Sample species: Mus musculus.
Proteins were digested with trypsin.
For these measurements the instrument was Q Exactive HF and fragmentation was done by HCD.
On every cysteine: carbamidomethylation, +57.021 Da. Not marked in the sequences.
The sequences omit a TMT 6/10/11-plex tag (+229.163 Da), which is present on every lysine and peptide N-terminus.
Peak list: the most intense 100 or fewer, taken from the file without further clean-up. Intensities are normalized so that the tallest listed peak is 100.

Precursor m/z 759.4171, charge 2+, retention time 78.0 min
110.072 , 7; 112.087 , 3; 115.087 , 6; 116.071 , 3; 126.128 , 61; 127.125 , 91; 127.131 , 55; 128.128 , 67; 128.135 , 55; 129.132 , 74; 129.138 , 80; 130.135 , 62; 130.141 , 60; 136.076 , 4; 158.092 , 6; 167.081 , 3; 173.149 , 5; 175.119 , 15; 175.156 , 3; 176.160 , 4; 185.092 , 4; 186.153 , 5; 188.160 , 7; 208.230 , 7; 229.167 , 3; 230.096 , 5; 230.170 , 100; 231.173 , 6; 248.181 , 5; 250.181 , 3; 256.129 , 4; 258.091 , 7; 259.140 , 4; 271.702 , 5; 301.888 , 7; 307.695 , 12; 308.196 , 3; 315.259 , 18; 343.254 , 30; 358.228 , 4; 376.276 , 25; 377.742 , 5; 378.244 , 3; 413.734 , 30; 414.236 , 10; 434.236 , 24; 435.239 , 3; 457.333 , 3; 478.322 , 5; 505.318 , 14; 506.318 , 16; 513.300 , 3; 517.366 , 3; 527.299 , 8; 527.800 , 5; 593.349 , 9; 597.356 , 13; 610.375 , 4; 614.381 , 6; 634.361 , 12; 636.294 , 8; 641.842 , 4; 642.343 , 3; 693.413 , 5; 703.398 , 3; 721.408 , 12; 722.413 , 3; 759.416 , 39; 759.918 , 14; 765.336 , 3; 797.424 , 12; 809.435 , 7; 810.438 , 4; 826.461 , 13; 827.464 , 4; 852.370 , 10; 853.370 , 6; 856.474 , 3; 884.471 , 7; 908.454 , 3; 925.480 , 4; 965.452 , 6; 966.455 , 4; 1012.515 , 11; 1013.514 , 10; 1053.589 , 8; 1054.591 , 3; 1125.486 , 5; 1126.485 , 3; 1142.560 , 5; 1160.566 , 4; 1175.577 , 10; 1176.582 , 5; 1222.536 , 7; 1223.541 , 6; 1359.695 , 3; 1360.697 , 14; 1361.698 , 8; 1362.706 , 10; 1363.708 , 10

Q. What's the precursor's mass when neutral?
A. 1516.820 Da, the result of (m/z minus 1.00728) times 2.

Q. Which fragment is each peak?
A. reporter = 126.13; reporter = 127.13; reporter = 127.13; reporter = 128.13; reporter = 128.14; reporter = 129.13; reporter = 129.14; reporter = 130.14; reporter = 130.14; Imm-Y = 136.08; cleaved tag = 230.17; cleaved tag M+1 = 231.17; a1 = 315.26; b1 = 343.25; y1 = 376.28; a2 = 478.32; y2 = 505.32; b2 = 506.32; b3 = 593.35; y3 = 634.36; a4 = 693.41; b4-H2O = 703.40; b4 = 721.41; b4 M+1 = 722.41; parent++ = 759.42; parent++ M+1 = 759.92; y4 = 797.42; a5 = 856.47; b5 = 884.47; y5-NH3 = 908.45; y5 = 925.48; y6 = 1012.52; y6 M+1 = 1013.51; b7 = 1142.56; y7 = 1175.58; y7 M+1 = 1176.58

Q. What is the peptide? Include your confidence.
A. LYSQYEEK
Estimated confidence: high, 99%

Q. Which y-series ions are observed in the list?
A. y1, y2, y3, y4, y5, y6 and y7.